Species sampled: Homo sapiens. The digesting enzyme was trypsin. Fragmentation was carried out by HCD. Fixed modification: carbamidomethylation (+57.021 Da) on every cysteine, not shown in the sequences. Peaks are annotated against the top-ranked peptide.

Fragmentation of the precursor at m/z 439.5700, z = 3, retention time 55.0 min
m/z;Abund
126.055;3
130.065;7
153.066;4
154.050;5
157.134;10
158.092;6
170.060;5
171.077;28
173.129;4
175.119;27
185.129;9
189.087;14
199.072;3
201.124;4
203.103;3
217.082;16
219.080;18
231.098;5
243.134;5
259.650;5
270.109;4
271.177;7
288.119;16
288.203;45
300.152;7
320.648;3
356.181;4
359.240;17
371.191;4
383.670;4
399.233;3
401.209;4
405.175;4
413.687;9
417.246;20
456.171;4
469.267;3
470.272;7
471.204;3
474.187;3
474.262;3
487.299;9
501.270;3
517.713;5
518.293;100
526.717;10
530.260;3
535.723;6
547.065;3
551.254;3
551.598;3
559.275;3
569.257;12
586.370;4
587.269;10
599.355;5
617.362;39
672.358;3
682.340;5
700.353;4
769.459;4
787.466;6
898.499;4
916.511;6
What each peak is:
mz,ion
175.119,y1
288.203,y2
417.246,y3
518.293,y4
259.650,y4^2
617.362,y5
787.466,y7
916.511,y8
217.082,b2
288.119,b3
587.269,b6
700.353,b7
158.092,y1-17
271.177,y2-17
399.233,y3-18
501.270,y4-17
599.355,y5-18
769.459,y7-18
898.499,y8-18
199.072,b2-18
270.109,b3-18
569.257,b6-18
682.340,b7-18
189.087,a2
559.275,a6
672.358,a7
157.134,internal AL-28
173.129,internal VT-28
185.129,internal AL
201.124,internal VT
203.103,internal TE-28
231.098,internal TE
243.134,internal LQ(+0.98)
371.191,internal ALQ(+0.98)G
Potential peptides: {"SEALQ(+0.98)GLVTELR": "90%"}
Mods: deamidation on Q5 | Intensity explained: 68% | Bond coverage: 10 of 11 | Taxon: Homo sapiens | Neutral mass: 1315.688 Da | Order not shown by the fragments: S1-E2